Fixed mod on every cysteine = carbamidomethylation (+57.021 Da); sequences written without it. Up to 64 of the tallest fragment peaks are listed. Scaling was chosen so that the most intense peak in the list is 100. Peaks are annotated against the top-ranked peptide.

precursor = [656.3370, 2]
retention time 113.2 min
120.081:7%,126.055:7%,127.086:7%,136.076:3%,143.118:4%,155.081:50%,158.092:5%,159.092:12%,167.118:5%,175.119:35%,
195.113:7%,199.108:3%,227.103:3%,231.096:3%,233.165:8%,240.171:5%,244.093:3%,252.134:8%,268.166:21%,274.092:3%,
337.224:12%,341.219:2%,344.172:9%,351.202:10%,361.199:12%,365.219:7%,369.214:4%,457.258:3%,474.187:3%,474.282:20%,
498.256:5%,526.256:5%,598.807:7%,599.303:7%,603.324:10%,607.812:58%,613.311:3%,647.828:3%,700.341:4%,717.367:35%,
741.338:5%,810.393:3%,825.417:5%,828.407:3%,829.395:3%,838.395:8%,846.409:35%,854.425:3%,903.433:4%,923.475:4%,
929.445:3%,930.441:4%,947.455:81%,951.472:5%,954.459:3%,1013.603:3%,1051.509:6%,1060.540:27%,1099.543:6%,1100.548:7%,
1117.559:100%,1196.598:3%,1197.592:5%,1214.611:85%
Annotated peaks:
  175.119 y1
  361.199 y2
  474.282 y3
  603.324 y4
  717.367 y5
  846.409 y6
  947.455 y7
  1060.540 y8
  1117.559 y9
  1214.611 y10
  607.812 y10^2
  195.113 b2
  252.134 b3
  365.219 b4
  838.395 b8
  951.472 b9
  158.092 y1-NH3
  344.172 y2-NH3
  457.258 y3-NH3
  700.341 y5-NH3
  828.407 y6-H2O
  929.445 y7-H2O
  1099.543 y9-H2O
  1196.598 y10-H2O
  1197.592 y10-NH3
  598.807 y10-H2O^2
  599.303 y10-NH3^2
  167.118 a2
  337.224 a4
  810.393 a8
  647.828 p-NH3^2
  127.086 int(PG-CO)
  155.081 int(PG)
  231.096 int(TE)
  244.093 int(EN)
  268.166 int(PGL)
  369.214 int(PGLT)
  498.256 int(PGLTE)
  159.092 immonium W
  1100.548 y9-H2O iso1
Possible peptides:
  PPGLTENELWR [confident]
Mods: none
Elemental formula: C59H90N16O18
Intensity explained: 87%
Bond coverage: 10 of 10
Source protein: Sideroflexin-1 (SFXN1, Q9H9B4)
Location: 60-70

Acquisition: Organism: Homo sapiens. Experimental condition: material: retinal pigment epithelium, organelle-enriched fraction; clinical group: early AMD (Minnesota Grading System stage 2). The proteins underwent trypsin digestion. Mass spectrometer: Orbitrap Fusion Lumos.